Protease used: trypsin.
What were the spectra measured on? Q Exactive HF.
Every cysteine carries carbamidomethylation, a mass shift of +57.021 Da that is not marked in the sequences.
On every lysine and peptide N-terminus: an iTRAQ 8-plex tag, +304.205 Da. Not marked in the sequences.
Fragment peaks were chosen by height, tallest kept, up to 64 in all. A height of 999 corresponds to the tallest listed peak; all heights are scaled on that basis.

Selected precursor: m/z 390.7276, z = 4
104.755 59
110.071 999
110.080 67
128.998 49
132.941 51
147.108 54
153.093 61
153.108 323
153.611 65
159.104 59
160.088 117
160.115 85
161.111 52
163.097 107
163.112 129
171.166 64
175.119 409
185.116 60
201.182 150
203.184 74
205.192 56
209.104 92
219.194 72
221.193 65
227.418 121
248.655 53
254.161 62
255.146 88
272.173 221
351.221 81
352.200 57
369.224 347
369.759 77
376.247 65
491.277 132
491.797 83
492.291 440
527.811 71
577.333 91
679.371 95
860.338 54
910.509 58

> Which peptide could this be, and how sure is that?
1. KMDAHPPR (prob. 0.98)

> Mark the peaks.
110.07 [immonium H], 175.12 [y1], 185.12 [y3²⁺], 209.10 [int(AH)], 254.16 [y2-H2O], 255.15 [y2-NH3], 272.17 [y2], 352.20 [y3-NH3], 369.22 [y3], 492.29 [b3²⁺], 527.81 [b4²⁺]

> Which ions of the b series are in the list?
b3 and b4.

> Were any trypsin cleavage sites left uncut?
Uncut after K1; total 1.

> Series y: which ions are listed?
y1, y2 and y3.

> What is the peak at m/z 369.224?
mz=369.224; ion=y3; description=the last 3 residues (PPR), charge 1+